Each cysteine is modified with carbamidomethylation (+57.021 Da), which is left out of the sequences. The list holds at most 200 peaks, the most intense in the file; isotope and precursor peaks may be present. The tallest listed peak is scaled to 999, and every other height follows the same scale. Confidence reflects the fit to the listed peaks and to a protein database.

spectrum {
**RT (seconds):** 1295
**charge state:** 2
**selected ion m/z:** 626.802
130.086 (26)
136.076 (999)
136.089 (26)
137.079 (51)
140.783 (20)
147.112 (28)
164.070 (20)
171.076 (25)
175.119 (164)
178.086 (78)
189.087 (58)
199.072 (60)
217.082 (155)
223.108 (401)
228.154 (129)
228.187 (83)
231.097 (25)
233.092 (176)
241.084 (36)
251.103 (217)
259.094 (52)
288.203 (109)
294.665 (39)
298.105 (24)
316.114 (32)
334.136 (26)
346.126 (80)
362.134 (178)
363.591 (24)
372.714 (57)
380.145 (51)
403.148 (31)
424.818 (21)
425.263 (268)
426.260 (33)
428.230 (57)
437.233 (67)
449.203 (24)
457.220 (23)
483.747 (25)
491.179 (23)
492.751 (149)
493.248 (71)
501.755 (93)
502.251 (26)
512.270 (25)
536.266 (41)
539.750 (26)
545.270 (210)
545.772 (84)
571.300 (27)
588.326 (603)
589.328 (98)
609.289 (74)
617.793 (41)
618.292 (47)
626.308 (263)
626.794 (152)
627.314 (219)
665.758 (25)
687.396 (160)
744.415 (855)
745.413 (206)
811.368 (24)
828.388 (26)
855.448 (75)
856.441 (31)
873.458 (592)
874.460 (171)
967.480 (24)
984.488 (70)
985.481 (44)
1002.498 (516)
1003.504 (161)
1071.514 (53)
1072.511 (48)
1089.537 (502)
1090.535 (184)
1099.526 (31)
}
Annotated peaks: y_1+ (175.12), y_2+ (288.20), y_3+ (425.26), y_4+ (588.33), y_5+ (687.40), y_6+ (744.42), y_6++ (372.71), y_7+ (873.46), y_7++ (437.23), y_8+ (1002.50), y_8++ (501.76), y_9+ (1089.54), y_9++ (545.27), b_2+ (251.10), b_3+ (380.15), b_9++ (539.75), y_4-NH3+ (571.30), y_7-H2O+ (855.45), y_7-H2O++ (428.23), y_8-H2O+ (984.49), y_8-H2O++ (492.75), y_9-H2O+ (1071.51), y_9-H2O++ (536.27), b_2-H2O+ (233.09), b_3-H2O+ (362.13), b_4-H2O+ (491.18), a_2+ (223.11), precursor-H2O++ (617.79), precursor-NH3++ (618.29), internal-SE-CO (189.09), internal-SE-H2O (199.07), internal-SE (217.08), internal-EE-CO (231.10), internal-EE-H2O (241.08), internal-EE (259.09), internal-EEG-H2O (298.11), internal-EEG (316.11), internal-SEE (346.13), internal-SEEG (403.15), internal-EGVY (449.20), internal-GVYH (457.22), imm. Y (136.08), imm. Y isotope (137.08), y_8-H2O++ isotope (493.25), y_9++ isotope (545.77), y_4+ isotope (589.33), y_6+ isotope (745.41), y_7+ isotope (874.46), y_8+ isotope (1003.50), y_9-H2O+ isotope (1072.51), y_9+ isotope (1090.54)
Peptide: YSEEGVYHIR
ID confidence: secure
Modified residues: none
Elemental formula: C56H81N15O18
Intensity explained: 84%
Bond coverage: 9 of 9
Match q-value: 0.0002
Order not fixed by the main ion series: none

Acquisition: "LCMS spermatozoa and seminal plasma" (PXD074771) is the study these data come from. The analysed material came from Equus caballus. Sample details: material: spermatozoa (semen pellet). Protease: trypsin. The spectra come from Q Exactive HF, and fragmentation was by HCD.